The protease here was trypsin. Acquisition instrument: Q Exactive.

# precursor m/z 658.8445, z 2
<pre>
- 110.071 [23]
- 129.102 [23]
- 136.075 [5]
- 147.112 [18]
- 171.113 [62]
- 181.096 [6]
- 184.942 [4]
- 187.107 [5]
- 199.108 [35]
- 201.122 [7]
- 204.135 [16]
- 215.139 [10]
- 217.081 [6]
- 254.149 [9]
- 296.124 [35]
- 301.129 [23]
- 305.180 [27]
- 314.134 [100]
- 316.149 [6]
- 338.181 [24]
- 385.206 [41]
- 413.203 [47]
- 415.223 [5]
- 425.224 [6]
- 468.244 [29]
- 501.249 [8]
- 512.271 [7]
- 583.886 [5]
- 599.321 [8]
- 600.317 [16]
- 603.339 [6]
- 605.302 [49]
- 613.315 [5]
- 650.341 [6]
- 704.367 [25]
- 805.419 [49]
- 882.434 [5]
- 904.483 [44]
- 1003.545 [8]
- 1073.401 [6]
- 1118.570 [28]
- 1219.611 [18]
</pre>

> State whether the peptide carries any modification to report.
None.

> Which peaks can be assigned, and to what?
110.071  Imm-H
129.102  y(1)-H2O
136.075  Imm-Y
147.112  y(1)
171.113  a(2)
181.096  b(2)-H2O
187.107  y(2)-NH3
199.108  b(2)
201.122  internal-VT
204.135  y(2)
217.081  internal-TD
296.124  b(3)-H2O
301.129  internal-HY
305.180  y(3)
314.134  b(3)
316.149  internal-TDV
338.181  internal-TVH
385.206  a(4)
413.203  b(4)
425.224  b(8)^2+
468.244  y(4)
512.271  b(5)
605.302  y(5)
613.315  b(6)
650.341  precursor-NH3^2+
704.367  y(6)
805.419  y(7)
904.483  y(8)
1003.545  y(9)
1118.570  y(10)
1219.611  y(11)

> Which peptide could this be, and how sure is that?
1. PTDVVTVHYTGK (99%)

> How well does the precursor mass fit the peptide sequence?
We calculate m/z 658.8459, so the error is -2.1 ppm.

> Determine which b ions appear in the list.
b2, b3, b4, b5, b6 and b8.

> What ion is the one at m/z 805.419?
That peak, m/z 805.419, is y(7): the last 7 residues (TVHYTGK), charge 1+.

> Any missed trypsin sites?
No missed cleavages.